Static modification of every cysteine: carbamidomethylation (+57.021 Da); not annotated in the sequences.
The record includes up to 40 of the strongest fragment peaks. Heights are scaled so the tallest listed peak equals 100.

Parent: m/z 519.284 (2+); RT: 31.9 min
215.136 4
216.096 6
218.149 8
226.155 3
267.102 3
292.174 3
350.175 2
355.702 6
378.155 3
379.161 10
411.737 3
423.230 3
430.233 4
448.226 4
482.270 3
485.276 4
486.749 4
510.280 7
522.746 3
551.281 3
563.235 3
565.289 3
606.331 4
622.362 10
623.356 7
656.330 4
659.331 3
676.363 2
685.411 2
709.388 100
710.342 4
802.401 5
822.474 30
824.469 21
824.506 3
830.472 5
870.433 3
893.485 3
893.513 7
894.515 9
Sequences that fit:
1. GSAISYQIAK (0.99)
Calculated monoisotopic mass: 1036.5553 Da | Share of listed intensity explained: 61% | Cleavages seen: 5 of 9
Fragment matches:
215.136 4 n/a
216.096 6 b3
218.149 8 y2
226.155 3 n/a
267.102 3 n/a
292.174 3 n/a
350.175 2 n/a
355.702 6 n/a
378.155 3 n/a
379.161 10 SYQ internal
411.737 3 y7++
423.230 3 n/a
430.233 4 n/a
448.226 4 n/a
482.270 3 y9-NH3++
485.276 4 n/a
486.749 4 n/a
510.280 7 prec-H2O++
522.746 3 n/a
551.281 3 n/a
563.235 3 n/a
565.289 3 n/a
606.331 4 n/a
622.362 10 y5
623.356 7 n/a
656.330 4 n/a
659.331 3 n/a
676.363 2 n/a
685.411 2 n/a
709.388 100 y6
710.342 4 n/a
802.401 5 b8-H2O
822.474 30 y7
824.469 21 n/a
824.506 3 n/a
830.472 5 n/a
870.433 3 n/a
893.485 3 n/a
893.513 7 y8
894.515 9 n/a

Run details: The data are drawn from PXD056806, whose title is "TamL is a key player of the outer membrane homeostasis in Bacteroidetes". Derived from Flavobacterium johnsoniae. The peptides come from proteins digested with trypsin. The instrument in this experiment was timsTOF Pro.